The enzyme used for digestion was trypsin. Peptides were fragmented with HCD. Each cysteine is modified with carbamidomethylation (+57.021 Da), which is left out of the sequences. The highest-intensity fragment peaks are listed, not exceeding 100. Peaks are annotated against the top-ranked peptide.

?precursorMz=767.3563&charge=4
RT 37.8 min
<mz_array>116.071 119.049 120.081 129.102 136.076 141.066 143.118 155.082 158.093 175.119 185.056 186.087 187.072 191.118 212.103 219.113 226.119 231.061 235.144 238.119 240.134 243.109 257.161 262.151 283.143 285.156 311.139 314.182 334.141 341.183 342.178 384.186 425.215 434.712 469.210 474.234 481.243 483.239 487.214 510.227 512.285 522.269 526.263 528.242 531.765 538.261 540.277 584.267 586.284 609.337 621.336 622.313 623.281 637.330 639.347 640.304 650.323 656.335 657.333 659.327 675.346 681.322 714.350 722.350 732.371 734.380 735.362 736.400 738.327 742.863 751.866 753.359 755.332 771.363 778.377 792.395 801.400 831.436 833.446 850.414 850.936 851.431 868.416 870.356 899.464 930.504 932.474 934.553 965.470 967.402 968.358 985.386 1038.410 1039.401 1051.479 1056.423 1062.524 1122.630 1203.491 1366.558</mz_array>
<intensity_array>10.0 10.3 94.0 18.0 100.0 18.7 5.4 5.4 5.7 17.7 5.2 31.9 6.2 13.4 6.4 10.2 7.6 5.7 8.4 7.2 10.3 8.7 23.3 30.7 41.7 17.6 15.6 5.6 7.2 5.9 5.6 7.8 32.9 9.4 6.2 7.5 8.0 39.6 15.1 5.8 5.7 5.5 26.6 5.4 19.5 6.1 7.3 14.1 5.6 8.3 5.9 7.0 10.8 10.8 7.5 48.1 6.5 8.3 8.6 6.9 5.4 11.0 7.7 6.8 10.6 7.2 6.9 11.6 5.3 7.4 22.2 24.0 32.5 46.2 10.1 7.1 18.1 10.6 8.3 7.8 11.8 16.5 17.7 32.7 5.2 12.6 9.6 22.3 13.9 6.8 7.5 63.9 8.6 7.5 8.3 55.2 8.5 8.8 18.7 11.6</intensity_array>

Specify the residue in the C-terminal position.
It is arginine (R).

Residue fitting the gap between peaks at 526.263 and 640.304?
Gap of 114.041 observed, consistent with residue mass 114.043 for asparagine (N).

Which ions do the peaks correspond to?
y1 at 175.119, y2 at 262.151, y3 at 425.215, y4 at 526.263, y5 at 640.304, y6 at 755.332, y7 at 870.356, y8 at 985.386, y9 at 1056.423, y10 at 1203.491, y11 at 1366.558, y19^2 at 1051.479, b3 at 186.087, b4 at 285.156, b5 at 342.178, b7 at 528.242, b8 at 656.335, b9 at 771.363, b10 at 868.416, b10^2 at 434.712, b11 at 965.470, b11^2 at 483.239, b12 at 1062.524, b12^2 at 531.765, b15^2 at 659.327, b17^2 at 751.866, b18^2 at 801.400, b19^2 at 850.936, b20^2 at 932.474, y5-17 at 623.281, y8-17 at 968.358, y9-18 at 1038.410, y9-17 at 1039.401, b7-18 at 510.227, b9-18 at 753.359, b10-18 at 850.414, b11-18^2 at 474.234, b15-18^2 at 650.323, b16-18^2 at 714.350, b17-18^2 at 742.863, b18-18^2 at 792.395, a3 at 158.093, a4 at 257.161, a5 at 314.182, PG internal at 155.082, GE internal at 187.072, FA-28 internal at 191.118, FA internal at 219.113, DD internal at 231.061, YF-28 internal at 283.143, YF internal at 311.139, FAD internal at 334.141, KDP internal at 341.183, PGTQ internal at 384.186, VYFA internal at 481.243, PPGTQG internal at 538.261, PGTQGV internal at 540.277, imm F at 120.081, imm Y at 136.076, b19^2+i at 851.431

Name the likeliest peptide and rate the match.
GGAVGGEKDPPPPGTQGVVYFADDDNTYSR 0.99